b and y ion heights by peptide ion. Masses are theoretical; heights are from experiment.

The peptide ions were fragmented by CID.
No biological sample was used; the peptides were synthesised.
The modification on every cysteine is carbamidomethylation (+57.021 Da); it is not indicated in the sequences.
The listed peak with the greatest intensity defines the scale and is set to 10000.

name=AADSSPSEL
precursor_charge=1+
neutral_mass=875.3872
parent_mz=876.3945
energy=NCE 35
m/z (Th)	Relative intensity	assignment
348.1765	200	y(3)
432.1725	300	b(5)
445.2293	10000	y(4)
529.2253	100	b(6)
532.2613	1100	y(5)
616.2573	400	b(7)
619.2933	500	y(6)
734.3203	600	y(7)
745.2999	4099	b(8)

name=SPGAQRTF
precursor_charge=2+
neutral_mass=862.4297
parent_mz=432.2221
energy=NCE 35
m/z (Th)	Relative intensity	assignment
166.0863	800	y(1)
185.0921	1500	b(2)
242.1135	1000	b(3)
267.1339	700	y(2)
276.1505	500	y(4)++
299.1588	100	b(6)++
313.1506	1500	b(4)
340.1797	1200	y(6)++
349.6826	2100	b(7)++
388.7061	8999	y(7)++
423.2350	10000	y(3)
441.2092	200	b(5)
551.2936	3799	y(4)
597.3104	600	b(6)
622.3307	1600	y(5)
679.3522	7300	y(6)
698.3580	500	b(7)
776.4050	400	y(7)

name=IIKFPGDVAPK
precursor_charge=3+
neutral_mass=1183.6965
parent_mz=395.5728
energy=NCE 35
m/z (Th)	Relative intensity	assignment
147.1128	100	y(1)
227.1754	700	b(2)
244.1656	200	y(2)
315.2027	300	y(3)
342.1898	200	y(7)++
386.2236	1200	b(7)++
414.2711	400	y(4)
415.7240	300	y(8)++
435.7578	200	b(8)++
471.2764	400	b(9)++
479.7715	10000	y(9)++
502.3388	300	b(4)
529.2980	800	y(5)
536.3135	3101	y(10)++
586.3195	100	y(6)
683.3723	600	y(7)
830.4407	600	y(8)

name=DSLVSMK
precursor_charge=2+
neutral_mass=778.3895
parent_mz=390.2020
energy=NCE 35
m/z (Th)	Relative intensity	assignment
147.1128	300	y(1)
203.0663	4099	b(2)
278.1533	400	y(2)
289.1725	400	y(5)++
316.1503	2300	b(3)
332.6885	400	y(6)++
365.1853	6499	y(3)
415.2187	2500	b(4)
464.2537	10000	y(4)
502.2508	200	b(5)
577.3378	9502	y(5)
633.2913	200	b(6)